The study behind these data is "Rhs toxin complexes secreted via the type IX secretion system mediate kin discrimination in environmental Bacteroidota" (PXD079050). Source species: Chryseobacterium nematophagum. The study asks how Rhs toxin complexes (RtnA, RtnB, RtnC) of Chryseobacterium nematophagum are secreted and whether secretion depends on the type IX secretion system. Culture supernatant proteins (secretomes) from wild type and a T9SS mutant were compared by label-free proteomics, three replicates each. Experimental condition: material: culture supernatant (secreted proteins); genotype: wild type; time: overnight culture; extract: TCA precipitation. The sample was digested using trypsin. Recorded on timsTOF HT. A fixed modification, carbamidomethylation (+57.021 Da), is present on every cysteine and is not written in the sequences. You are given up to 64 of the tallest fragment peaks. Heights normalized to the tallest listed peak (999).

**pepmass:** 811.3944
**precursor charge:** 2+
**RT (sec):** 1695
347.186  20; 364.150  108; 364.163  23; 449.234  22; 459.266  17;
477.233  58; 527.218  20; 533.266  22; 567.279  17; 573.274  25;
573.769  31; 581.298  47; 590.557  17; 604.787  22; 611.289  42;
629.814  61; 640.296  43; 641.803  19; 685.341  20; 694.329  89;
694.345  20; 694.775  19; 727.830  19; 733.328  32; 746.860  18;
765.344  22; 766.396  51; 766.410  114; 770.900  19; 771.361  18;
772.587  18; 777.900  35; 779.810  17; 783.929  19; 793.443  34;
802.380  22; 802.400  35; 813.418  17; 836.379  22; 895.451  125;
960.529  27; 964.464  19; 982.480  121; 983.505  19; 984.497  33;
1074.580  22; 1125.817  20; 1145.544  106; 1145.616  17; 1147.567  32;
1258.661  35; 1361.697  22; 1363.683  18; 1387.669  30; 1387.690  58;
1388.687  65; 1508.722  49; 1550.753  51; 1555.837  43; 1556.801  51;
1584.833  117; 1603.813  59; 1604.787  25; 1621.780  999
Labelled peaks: 347.19: y3 +EAK, 581.30: y5 +YA, 766.41: y7 +GK, 895.45: y8 +E, 982.48: y9 +S, 1145.54: y10 +Y, 573.27: y10^2, 629.81: y11^2 +L, 1387.67: y12 +Q(+0.98), 694.35: y12^2, 1550.75: y13 +Y, 364.15: b3 +AYQ(+0.98), 477.23: b4 +L, 640.30: b5 +Y, 964.46: y9-H2O, 685.34: y12-H2O^2, 802.38: p-H2O^2, 1621.78: p
Peptide: AYQ(+0.98)LYSEGKYAEAK
Probability: 0.99
Modified residues: deamidation on Q3 | Calculated mass: 1620.7672 Da | Error: +4.4 ppm | Share of listed intensity explained: 58% | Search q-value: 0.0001 | Order taken from the database: G8-K9, Y10-A11, E12-K14